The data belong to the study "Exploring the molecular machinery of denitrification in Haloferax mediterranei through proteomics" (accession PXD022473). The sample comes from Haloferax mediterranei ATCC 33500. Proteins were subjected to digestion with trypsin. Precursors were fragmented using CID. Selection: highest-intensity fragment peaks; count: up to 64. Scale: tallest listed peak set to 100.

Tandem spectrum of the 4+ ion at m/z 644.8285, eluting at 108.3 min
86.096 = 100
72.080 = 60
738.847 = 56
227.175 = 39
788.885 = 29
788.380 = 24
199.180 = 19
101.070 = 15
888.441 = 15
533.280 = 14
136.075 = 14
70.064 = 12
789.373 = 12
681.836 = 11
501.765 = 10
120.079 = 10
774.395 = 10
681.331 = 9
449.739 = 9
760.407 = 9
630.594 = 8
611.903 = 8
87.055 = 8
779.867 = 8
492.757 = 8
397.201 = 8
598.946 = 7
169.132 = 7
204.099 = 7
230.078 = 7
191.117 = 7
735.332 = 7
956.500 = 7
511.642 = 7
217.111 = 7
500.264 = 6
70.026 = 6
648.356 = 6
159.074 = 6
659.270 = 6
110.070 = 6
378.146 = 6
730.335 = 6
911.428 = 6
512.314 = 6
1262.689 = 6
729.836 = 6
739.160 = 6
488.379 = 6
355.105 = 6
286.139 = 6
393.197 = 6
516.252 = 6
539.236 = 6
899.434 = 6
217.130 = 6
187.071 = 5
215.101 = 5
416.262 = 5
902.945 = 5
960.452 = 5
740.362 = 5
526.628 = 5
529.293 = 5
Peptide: IIVDAFDNLVDAYETHNLPNFR
Estimated probability: 0.90
Modified residues: none | Formula: C117H174N30O36 | Mass error: +5.5 ppm | Matched intensity: 66% | Cleavages seen: 9 of 21 | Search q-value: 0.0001 | Protein match: Glutamate dehydrogenase (gdhA1, I3R4R5) | Position in protein: 374-395 | Taxon: Haloferax mediterranei | Stretches of unproven order: V3-A5, F6-D7, A12-H16, N17-L18, P19-R22
Annotation:
86.096 = 100 imm L/I
72.080 = 60 imm V
738.847 = 56 y_12++
227.175 = 39 b_2
788.885 = 29 y_13++ 13C
788.380 = 24 y_13++
199.180 = 19 a_2
101.070 = 15 none
888.441 = 15 b_8
533.280 = 14 y_4
136.075 = 14 imm Y
70.064 = 12 imm P
789.373 = 12 none
681.836 = 11 y_11++ 13C
501.765 = 10 none
120.079 = 10 imm F
774.395 = 10 b_7
681.331 = 9 y_11++
449.739 = 9 none
760.407 = 9 y_6
630.594 = 8 none
611.903 = 8 none
87.055 = 8 imm N
779.867 = 8 y_13-NH3++
492.757 = 8 none
397.201 = 8 none
598.946 = 7 none
169.132 = 7 none
204.099 = 7 none
230.078 = 7 int. DN
191.117 = 7 none
735.332 = 7 none
956.500 = 7 none
511.642 = 7 none
217.111 = 7 none
500.264 = 6 none
70.026 = 6 none
648.356 = 6 none
159.074 = 6 none
659.270 = 6 none
110.070 = 6 imm H
378.146 = 6 none
730.335 = 6 y_12-NH3++
911.428 = 6 none
512.314 = 6 b_5
1262.689 = 6 none
729.836 = 6 y_12-H2O++
739.160 = 6 none
488.379 = 6 none
355.105 = 6 none
286.139 = 6 int. VDA
393.197 = 6 none
516.252 = 6 y_4-NH3
539.236 = 6 none
899.434 = 6 none
217.130 = 6 none
187.071 = 5 int. DA
215.101 = 5 int. VD
416.262 = 5 none
902.945 = 5 none
960.452 = 5 none
740.362 = 5 none
526.628 = 5 none
529.293 = 5 none